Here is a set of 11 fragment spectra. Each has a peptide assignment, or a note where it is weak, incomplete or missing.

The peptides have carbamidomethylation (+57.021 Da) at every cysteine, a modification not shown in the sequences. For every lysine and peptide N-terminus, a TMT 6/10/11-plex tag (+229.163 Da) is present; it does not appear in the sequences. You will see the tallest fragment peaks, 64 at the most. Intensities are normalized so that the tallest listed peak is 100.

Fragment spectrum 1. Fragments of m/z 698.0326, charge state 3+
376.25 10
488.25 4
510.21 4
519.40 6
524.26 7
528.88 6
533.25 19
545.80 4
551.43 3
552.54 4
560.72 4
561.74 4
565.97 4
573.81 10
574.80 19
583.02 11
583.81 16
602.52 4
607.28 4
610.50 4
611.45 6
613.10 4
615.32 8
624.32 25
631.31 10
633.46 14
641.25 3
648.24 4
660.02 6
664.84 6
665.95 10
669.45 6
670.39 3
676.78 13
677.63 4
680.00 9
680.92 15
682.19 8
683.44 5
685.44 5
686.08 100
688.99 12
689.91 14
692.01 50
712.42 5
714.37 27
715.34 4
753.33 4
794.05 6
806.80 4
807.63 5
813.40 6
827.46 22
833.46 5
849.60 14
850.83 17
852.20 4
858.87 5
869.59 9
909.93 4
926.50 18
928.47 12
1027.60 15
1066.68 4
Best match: TFAYTN[Deamidated]HTVLPEALER
Posterior probability: 98%
What each peak is: 488.25 = y4, 533.25 = b7^2 or y14-H2O^3, 573.81 = y10-H2O^2, 583.02 = y10^2, 583.81 = b8^2, 624.32 = b9-H2O^2, 631.31 = y11-H2O^2, 633.46 = b9^2, 680.92 = b10-H2O^2, 689.91 = b10^2, 692.01 = precursor-H2O^3, 712.42 = b4, 714.37 = y6, 715.34 = y6 M+1, 813.40 = b5, 827.46 = y7, 926.50 = y8, 928.47 = b6, 1027.60 = y9

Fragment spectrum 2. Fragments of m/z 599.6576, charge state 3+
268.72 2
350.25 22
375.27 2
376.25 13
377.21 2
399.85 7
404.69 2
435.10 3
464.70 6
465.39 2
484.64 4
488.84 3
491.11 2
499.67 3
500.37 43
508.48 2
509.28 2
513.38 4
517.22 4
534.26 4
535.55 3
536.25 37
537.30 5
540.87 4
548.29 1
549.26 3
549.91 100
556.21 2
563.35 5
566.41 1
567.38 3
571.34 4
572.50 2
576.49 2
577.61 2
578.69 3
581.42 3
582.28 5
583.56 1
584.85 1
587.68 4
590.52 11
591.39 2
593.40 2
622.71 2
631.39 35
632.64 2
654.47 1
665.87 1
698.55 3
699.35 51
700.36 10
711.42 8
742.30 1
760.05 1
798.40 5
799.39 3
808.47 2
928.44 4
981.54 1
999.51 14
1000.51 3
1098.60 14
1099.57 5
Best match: LVNAN[Deamidated]GEAVYCK
Posterior probability: 90%
Alternative assignments: LVN[Deamidated]ANGEAVYCK, probability 5%
These differ only in where the modification sits.
What each peak is for the leading candidate: 268.72 = y2^2, 350.25 = y3^2, 376.25 = y1, 377.21 = y1 M+1, 464.70 = b7^2, 499.67 = y6^2, 500.37 = b8^2, 536.25 = y2, 537.30 = y2 M+1, 540.87 = b9-H2O^2, 549.91 = b9^2, 556.21 = b3, 631.39 = b10^2, 699.35 = y3, 700.36 = y3 M+1, 711.42 = b11^2, 798.40 = y4, 928.44 = b7, 999.51 = b8, 1000.51 = b8 M+1, 1098.60 = b9, 1099.57 = b9 M+1

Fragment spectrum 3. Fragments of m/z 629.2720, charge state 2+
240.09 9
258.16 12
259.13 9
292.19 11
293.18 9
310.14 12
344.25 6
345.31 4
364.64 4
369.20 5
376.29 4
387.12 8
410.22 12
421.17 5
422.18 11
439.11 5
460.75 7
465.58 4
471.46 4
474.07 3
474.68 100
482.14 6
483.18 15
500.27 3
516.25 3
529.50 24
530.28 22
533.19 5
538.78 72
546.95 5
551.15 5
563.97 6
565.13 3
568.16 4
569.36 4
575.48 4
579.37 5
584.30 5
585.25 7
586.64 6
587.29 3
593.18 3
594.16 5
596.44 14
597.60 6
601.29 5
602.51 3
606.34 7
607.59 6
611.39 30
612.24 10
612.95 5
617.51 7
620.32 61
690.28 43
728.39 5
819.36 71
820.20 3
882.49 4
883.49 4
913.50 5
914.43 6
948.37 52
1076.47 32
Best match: NWCEEQY
Posterior probability: 99%
What each peak is: 292.19 = y2-H2O, 310.14 = y2, 344.25 = b1, 421.17 = y3-H2O, 422.18 = y3-NH3, 439.11 = y3, 530.28 = b2, 551.15 = y4-NH3, 568.16 = y4, 620.32 = precursor-H2O^2, 690.28 = b3, 728.39 = y5, 819.36 = b4, 820.20 = b4 M+1, 914.43 = y6, 948.37 = b5, 1076.47 = b6

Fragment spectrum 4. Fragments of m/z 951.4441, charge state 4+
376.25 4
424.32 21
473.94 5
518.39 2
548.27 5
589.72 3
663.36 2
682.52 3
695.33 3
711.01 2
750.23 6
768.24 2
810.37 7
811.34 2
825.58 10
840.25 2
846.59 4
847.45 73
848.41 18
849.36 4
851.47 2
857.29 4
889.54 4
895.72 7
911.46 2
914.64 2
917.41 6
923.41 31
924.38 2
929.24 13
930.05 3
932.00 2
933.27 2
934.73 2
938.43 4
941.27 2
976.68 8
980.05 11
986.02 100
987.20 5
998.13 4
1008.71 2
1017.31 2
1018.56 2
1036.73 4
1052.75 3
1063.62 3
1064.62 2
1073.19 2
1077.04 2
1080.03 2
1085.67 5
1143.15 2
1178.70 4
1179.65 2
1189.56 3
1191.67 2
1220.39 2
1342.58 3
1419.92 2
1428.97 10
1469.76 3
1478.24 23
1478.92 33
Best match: HAEQN[Deamidated]GPVDGQGDNPGTQAAEHGADTAVPSDGDK picked at isotope +1
Posterior probability: 90%
What each peak is: 376.25 = y1, 424.32 = y6^2, 548.27 = y3, 589.72 = b9^2, 663.36 = y4, 695.33 = b4, 810.37 = b5, 811.34 = b5 M+1, 825.58 = b14^2, 847.45 = y6, 848.41 = y6 M+1, 929.24 = b26^3, 980.05 = b28-H2O^3 or b28-NH3^3, 986.02 = b28^3, 1063.62 = b8, 1064.62 = b8 M+1, 1077.04 = y20^2, 1342.58 = b25^2, 1428.97 = b27^2, 1478.24 = b28^2

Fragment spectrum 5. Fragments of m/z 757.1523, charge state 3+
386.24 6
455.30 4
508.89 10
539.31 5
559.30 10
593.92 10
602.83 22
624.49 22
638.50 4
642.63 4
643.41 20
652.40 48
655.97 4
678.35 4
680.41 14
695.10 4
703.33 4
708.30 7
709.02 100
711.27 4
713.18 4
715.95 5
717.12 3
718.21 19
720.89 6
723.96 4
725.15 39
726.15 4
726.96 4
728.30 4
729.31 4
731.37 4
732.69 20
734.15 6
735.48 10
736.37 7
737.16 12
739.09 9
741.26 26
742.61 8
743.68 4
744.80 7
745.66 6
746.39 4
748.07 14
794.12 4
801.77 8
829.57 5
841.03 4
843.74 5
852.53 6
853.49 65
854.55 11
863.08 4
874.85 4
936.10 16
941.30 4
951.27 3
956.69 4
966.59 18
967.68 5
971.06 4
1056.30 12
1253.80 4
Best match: GKGTTITSVLPKPALV
Posterior probability: 85%
What each peak is: 508.89 = b6^2, 559.30 = b7^2, 593.92 = b8-H2O^2, 602.83 = b8^2, 624.49 = b12^3, 643.41 = b9-H2O^2, 652.40 = b9^2, 709.02 = b10^2, 718.21 = b15^3, 853.49 = y6, 854.55 = y6 M+1, 936.10 = b12^2, 966.59 = y7, 967.68 = y7 M+1, 1253.80 = y10

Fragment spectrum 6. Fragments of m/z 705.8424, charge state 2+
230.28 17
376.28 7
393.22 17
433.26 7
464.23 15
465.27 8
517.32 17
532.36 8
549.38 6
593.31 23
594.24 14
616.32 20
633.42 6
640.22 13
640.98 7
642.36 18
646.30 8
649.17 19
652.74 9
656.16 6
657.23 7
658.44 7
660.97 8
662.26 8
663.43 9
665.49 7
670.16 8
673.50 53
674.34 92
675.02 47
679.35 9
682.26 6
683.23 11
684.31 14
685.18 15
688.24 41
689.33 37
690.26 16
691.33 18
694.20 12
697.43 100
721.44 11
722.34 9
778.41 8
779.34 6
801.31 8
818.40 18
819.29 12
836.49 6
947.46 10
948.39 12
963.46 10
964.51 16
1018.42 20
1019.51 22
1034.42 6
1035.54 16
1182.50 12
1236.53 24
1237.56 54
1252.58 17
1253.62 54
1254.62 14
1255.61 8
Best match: YAEQGGQASDR
Posterior probability: 99%
What each peak is: 393.22 = b1, 464.23 = b2, 593.31 = b3, 633.42 = y6, 690.26 = y7, 721.44 = b4, 778.41 = b5, 801.31 = y8-NH3, 818.40 = y8 or b6-NH3, 947.46 = y9, 963.46 = b7, 1018.42 = y10, 1034.42 = b8, 1236.53 = b10

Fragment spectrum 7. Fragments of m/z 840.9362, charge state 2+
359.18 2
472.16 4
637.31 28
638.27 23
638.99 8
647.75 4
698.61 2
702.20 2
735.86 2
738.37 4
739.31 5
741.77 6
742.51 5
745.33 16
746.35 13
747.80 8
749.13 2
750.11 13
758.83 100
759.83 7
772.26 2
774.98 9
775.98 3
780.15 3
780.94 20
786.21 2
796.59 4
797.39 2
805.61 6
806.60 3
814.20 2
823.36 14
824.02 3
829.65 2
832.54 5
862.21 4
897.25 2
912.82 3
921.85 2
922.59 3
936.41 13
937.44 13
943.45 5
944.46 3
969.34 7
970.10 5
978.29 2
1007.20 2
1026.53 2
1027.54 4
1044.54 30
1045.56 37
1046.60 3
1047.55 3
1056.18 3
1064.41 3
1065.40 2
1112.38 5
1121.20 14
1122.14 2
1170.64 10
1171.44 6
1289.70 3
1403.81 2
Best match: IEGSEPTTPFNLF
Posterior probability: 80%
What each peak is: 472.16 = b2, 637.31 = y5, 738.37 = y6, 745.33 = b5, 936.41 = y8, 943.45 = b7, 944.46 = b7 M+1, 1026.53 = b8-H2O, 1044.54 = b8

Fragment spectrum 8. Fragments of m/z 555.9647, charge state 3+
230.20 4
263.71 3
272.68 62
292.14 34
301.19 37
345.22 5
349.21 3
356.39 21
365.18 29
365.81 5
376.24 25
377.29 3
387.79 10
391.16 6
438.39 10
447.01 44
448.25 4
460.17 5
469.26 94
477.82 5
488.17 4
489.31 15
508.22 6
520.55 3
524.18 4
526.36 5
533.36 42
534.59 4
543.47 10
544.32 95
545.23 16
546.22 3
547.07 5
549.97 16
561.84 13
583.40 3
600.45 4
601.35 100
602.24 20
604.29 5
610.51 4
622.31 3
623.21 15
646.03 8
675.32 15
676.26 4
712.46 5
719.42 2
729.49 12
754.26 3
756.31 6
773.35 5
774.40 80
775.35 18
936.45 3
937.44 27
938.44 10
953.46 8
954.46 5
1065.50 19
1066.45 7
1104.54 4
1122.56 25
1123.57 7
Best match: N[Deamidated]GSGEVYQGPAK
Posterior probability: 98%
What each peak is: 272.68 = y3^2, 301.19 = y4^2, 345.22 = b1, 365.18 = y5^2, 376.24 = y1, 377.29 = y1 M+1, 387.79 = b6^2, 447.01 = y6^2, 469.26 = b7^2, 489.31 = b3, 526.36 = y3-H2O, 533.36 = b8^2, 544.32 = y3, 545.23 = y3 M+1, 549.97 = precursor-H2O^3, 561.84 = b9^2, 583.40 = y4-H2O, 601.35 = y4, 602.24 = y4 M+1, 610.51 = b10^2, 646.03 = b11^2, 675.32 = b5, 676.26 = b5 M+1, 712.46 = y5-NH3, 729.49 = y5, 774.40 = b6, 775.35 = b6 M+1, 937.44 = b7, 938.44 = b7 M+1, 1065.50 = b8, 1066.45 = b8 M+1, 1104.54 = b9-H2O, 1122.56 = b9, 1123.57 = b9 M+1

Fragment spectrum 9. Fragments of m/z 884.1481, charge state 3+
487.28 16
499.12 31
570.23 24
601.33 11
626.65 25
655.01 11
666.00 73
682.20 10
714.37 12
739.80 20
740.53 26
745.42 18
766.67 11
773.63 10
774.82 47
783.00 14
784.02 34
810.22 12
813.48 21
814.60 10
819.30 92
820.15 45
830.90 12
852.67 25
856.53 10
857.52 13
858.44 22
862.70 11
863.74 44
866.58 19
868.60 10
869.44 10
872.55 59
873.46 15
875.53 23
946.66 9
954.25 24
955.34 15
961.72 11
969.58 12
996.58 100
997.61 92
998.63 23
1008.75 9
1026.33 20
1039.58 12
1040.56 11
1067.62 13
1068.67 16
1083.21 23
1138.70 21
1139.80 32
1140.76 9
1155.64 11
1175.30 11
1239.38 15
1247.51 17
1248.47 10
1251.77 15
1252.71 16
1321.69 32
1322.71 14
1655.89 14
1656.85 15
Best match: LAQEDGPVVIGSTSAPGQGGILAQR
Posterior probability: 90%
What each peak is: 487.28 = y4, 499.12 = y10^2, 714.37 = y7, 819.30 = b15-H2O^2, 996.58 = y10, 1026.33 = b20^2, 1039.58 = b8, 1067.62 = y11, 1138.70 = b9, 1251.77 = b10

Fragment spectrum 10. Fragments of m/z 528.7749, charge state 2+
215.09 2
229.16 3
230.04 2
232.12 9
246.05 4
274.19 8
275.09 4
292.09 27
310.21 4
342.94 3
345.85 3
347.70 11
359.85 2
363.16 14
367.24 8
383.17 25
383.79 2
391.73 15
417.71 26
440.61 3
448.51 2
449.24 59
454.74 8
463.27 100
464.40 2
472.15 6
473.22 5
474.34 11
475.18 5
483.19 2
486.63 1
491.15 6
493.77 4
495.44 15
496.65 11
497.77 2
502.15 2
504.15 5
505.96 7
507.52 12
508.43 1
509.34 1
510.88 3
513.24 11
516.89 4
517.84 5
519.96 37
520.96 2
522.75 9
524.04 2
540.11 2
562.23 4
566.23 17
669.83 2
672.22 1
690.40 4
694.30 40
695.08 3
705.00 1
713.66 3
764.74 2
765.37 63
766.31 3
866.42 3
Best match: HQAQACL
Posterior probability: 99%
What each peak is: 292.09 = y2, 347.70 = b4^2, 363.16 = y3, 367.24 = b1, 383.17 = b5^2, 463.27 = b6^2, 491.15 = y4, 495.44 = b2, 519.96 = precursor-H2O^2, 562.23 = y5, 566.23 = b3, 690.40 = y6, 694.30 = b4, 765.37 = b5, 766.31 = b5 M+1

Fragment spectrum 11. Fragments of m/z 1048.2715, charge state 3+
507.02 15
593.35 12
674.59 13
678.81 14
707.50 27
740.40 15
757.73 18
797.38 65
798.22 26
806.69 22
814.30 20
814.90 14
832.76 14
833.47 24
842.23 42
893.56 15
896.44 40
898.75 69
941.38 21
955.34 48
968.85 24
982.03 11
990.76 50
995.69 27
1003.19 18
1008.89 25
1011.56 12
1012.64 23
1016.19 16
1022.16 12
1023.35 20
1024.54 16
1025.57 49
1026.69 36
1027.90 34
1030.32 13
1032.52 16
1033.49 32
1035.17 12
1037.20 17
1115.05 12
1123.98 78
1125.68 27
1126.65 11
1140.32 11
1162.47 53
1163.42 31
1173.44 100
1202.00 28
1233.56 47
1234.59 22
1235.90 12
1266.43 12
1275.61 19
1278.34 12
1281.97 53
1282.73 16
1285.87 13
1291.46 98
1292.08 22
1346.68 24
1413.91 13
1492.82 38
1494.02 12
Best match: KGLIAAICAGPTALLAHEVGFGCK picked at isotope +1
Posterior probability: 90%
What each peak is: 507.02 = b6^2, 593.35 = y3, 678.81 = b9^2, 707.50 = b10^2, 740.40 = y4, 797.38 = y5, 798.22 = y5 M+1, 806.69 = b12^2, 842.23 = b13^2, 893.56 = y15^2, 896.44 = y6, 898.75 = b14^2, 955.34 = b15^2, 990.76 = b16^2, 1008.89 = y17^2, 1012.64 = b6, 1025.57 = y7, 1026.69 = y7 M+1, 1123.98 = b18^2, 1125.68 = b7, 1126.65 = b7 M+1, 1162.47 = y8, 1163.42 = y8 M+1, 1173.44 = b19^2, 1202.00 = b20^2, 1233.56 = y9, 1234.59 = y9 M+1, 1266.43 = b21-H2O^2, 1278.34 = y23^2, 1285.87 = b8, 1346.68 = y10, 1413.91 = b10, 1492.82 = b11-H2O, 1494.02 = b11-H2O M+1

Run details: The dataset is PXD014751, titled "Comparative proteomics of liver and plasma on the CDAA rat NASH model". Organism(s): Rattus norvegicus. Recorded for this sample: strain: Han Wistar (RjHan:WI); time: 12 weeks on diet; diet: CDAA and CSAA animals mixed in one TMT plex. Cleaved with trypsin. Mass spectrometer Orbitrap Fusion Lumos, fragmentation CID. Fragment m/z values are accurate only to about 0.5.